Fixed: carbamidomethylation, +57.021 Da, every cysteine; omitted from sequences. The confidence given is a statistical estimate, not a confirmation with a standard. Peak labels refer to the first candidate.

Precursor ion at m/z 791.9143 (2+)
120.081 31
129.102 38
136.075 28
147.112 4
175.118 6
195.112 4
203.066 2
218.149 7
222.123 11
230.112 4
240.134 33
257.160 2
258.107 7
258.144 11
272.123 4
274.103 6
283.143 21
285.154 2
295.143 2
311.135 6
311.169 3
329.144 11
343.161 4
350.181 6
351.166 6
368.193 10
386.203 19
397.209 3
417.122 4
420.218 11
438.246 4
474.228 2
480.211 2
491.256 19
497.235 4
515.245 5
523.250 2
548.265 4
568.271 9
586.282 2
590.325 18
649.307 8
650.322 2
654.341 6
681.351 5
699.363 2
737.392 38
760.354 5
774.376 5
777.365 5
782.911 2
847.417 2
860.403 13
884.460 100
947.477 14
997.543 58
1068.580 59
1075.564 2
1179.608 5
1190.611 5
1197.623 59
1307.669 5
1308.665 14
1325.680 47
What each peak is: 175.118 -> y1 +R; 420.218 -> y4 +GTS; 491.256 -> y5 +A; 590.325 -> y6 +V; 737.392 -> y7 +F; 884.460 -> y8 +F; 997.543 -> y9 +I; 1068.580 -> y10 +A; 1197.623 -> y11 +E; 1325.680 -> y12 +Q; 258.144 -> b2 +EK; 386.203 -> b3 +Q; 515.245 -> b4 +E; 586.282 -> b5 +A; 699.363 -> b6 +I; 474.228 -> y5-NH3; 1179.608 -> y11-H2O; 1307.669 -> y12-H2O; 1308.665 -> y12-NH3; 654.341 -> y12-H2O^2; 240.134 -> b2-H2O; 368.193 -> b3-H2O; 497.235 -> b4-H2O; 568.271 -> b5-H2O; 681.351 -> b6-H2O; 782.911 -> parent-H2O^2; 230.112 -> AGT internal; 257.160 -> KQ internal; 258.107 -> QE internal; 295.143 -> FF internal; 311.135 -> QEA-H2O internal; 329.144 -> QEA internal; 120.081 -> immonium F
Peptide matches:
* EKQEAIFFVAGTSR, 99%
Molecular formula: C71H111N19O22
Cleavages seen: 10 of 13
From protein: HSP90B (MEDL_30224, A0A8S3SEB5)
Protein positions: 196-209
Protein's organism: Mytilus edulis
Observed mass: 1581.814 Da
Residues the ladder does not order: E1-K2, G11-S13

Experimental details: The sample analysed here came from Mytilus edulis. Recorded for this sample: material: digestive gland mitochondria; extract: phosphoprotein enrichment; treatment: normoxic control. Proteolytic enzyme: trypsin. Spectrometer: Q Exactive.